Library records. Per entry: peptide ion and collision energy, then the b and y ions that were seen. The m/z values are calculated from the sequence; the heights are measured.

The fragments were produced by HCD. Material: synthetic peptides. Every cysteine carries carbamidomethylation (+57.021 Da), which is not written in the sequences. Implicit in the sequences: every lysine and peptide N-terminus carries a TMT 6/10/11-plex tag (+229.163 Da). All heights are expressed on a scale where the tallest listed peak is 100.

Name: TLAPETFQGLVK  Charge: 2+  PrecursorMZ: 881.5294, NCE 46
331.218	100	b1
376.276	37	y1
444.302	70	b2
475.344	16	y2
515.339	44	b3
588.428	3	y3
645.450	10	y4
741.434	9	b5
773.508	3	y5
842.482	7	b6
920.577	2	y6
989.551	1	b7
1021.624	1	y7
1174.631	1	b9

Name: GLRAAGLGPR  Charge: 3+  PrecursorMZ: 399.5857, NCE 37
175.119	56	y1
272.172	17	y2
278.692	31	b3++
287.192	34	b1
314.211	5	b4++
329.193	57	y3
349.729	4	b5++
378.240	50	b6++
399.241	8	y8++
400.276	51	b2
434.782	28	b7++
442.277	25	y4
455.783	5	y9++
463.293	91	b8++
499.299	100	y5
570.336	70	y6
641.373	77	y7
755.473	14	b6

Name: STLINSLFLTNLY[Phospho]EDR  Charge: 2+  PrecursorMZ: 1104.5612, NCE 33
175.119	100	y1
290.146	33	y2
317.202	43	b1
418.250	53	b2
419.188	12	y3
531.334	98	b3
644.418	85	b4
662.218	13	y4
758.461	44	b5
775.302	13	y5
845.493	40	b6
889.345	20	y6
958.577	42	b7
990.393	35	y7
1103.477	31	y8
1105.646	55	b8
1218.729	24	b9
1250.545	38	y9
1319.777	11	b10
1363.629	14	y10
1433.820	5	b11
1450.661	21	y11
1546.904	3	b12
1564.704	35	y12
1677.788	15	y13
1790.872	8	y14
1891.920	5	y15
1918.976	2	b14

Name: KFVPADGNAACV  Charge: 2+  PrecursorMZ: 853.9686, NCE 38
118.086	2	y1
278.117	52	y2
349.154	4	y3
558.845	100	b6++
587.355	13	b7++
587.428	51	b1
644.377	87	b8++
679.895	30	b9++
715.414	10	b10++
734.497	64	b2
795.429	1	b11++
833.565	67	b3
874.372	5	y9
1001.655	10	b5
1116.682	10	b6
1173.703	3	b7
1287.746	5	b8
1358.783	3	b9

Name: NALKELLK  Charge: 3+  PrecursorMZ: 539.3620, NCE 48
344.213	43	b1
376.276	100	y1
415.250	41	b2
489.360	23	y2
507.821	22	b5++
528.334	26	b3
564.363	8	b6++
601.418	3	y6++
602.444	17	y3
620.905	3	b7++
636.936	3	y7++
731.486	28	y4

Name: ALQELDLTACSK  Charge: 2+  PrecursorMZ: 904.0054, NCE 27
301.207	92	b1
376.276	42	y1
414.291	89	b2
463.308	46	y2
542.350	66	b3
623.338	47	y3
671.393	66	b4
694.376	47	y4
753.905	3	y11++
784.477	40	b5
795.423	50	y5
899.504	100	b6
908.507	83	y6
1012.588	22	b7
1023.534	30	y7
1113.635	14	b8
1136.618	19	y8
1184.672	7	b9
1265.661	12	y9
1344.703	3	b10
1393.719	7	y10
1506.803	5	y11